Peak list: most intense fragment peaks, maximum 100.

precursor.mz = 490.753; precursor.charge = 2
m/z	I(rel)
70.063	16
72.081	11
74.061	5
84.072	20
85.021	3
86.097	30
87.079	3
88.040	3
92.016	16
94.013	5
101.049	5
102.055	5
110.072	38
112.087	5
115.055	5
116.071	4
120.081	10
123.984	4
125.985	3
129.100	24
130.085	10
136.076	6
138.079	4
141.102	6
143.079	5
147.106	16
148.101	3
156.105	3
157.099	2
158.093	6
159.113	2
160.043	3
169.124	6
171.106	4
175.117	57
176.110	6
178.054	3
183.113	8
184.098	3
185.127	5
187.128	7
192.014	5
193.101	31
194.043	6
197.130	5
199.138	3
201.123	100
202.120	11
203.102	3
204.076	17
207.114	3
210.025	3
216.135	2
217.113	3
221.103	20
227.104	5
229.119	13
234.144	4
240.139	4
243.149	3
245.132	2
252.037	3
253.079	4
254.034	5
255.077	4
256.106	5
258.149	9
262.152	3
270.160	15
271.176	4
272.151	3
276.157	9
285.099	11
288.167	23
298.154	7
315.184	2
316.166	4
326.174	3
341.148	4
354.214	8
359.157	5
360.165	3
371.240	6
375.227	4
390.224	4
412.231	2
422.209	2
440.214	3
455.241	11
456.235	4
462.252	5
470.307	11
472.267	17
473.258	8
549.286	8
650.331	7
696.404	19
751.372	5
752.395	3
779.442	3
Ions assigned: {"175.117": "y1", "371.240": "y3", "470.307": "y4", "696.404": "y6", "285.099": "b2", "256.106": "b4 2+", "158.093": "y1-NH3", "354.214": "y3-NH3", "779.442": "y7-CH4SO", "221.103": "b2-CH4SO", "70.063": "imm. P", "72.081": "imm. V", "102.055": "imm. E", "110.072": "imm. H", "112.087": "imm. R-NH3"}
Putative peptide: HM(+15.99)PEVPVR
Probability correct: 90%
Share of listed intensity explained: 25%; Backbone bonds with an ion: 4 of 7; Observed mass: 979.491 Da; Residues the ladder does not order: H1-M2, P3-E4, P6-V7

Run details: Material from Mus musculus was analysed. Conditions of this sample: strain: C57BL/6J; material: retina; extract: global proteome (no glycan enrichment). Peptides were generated by digestion with trypsin. Mass spectrometer: LTQ Orbitrap Velos.